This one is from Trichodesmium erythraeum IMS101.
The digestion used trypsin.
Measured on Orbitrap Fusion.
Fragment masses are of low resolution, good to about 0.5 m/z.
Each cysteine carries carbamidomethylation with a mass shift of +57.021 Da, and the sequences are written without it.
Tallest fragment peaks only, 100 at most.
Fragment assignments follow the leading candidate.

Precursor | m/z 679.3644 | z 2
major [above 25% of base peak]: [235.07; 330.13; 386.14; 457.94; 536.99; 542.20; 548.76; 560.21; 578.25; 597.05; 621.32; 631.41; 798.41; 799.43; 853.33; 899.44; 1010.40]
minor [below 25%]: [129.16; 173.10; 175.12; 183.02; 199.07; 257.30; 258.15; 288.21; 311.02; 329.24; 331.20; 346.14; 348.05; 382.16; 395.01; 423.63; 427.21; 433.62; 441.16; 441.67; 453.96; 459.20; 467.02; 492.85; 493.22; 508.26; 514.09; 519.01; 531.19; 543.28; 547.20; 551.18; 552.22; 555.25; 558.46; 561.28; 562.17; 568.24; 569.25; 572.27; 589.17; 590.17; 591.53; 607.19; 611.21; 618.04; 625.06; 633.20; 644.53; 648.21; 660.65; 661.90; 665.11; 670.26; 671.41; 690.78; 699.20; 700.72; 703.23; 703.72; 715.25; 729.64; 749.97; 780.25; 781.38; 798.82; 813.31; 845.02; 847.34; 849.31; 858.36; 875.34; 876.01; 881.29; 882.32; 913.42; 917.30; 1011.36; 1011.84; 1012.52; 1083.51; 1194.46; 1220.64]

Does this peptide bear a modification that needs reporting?
No, there is none to report.

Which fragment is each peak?
y9 1010.40; y7 798.41; b3-H2O 330.13; b2 235.07; b7^2 386.14; b5 560.21; b8 899.44; b5-H2O 542.20; y11 1220.64; y7-NH3 781.38; b3 348.05; y9 13C 1011.36; y4 459.20; y3 346.14; b4-H2O 427.21; parent-H2O^2 670.26; b10 1083.51; y8 913.42

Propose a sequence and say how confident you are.
HPLPDPNQLAQK, confident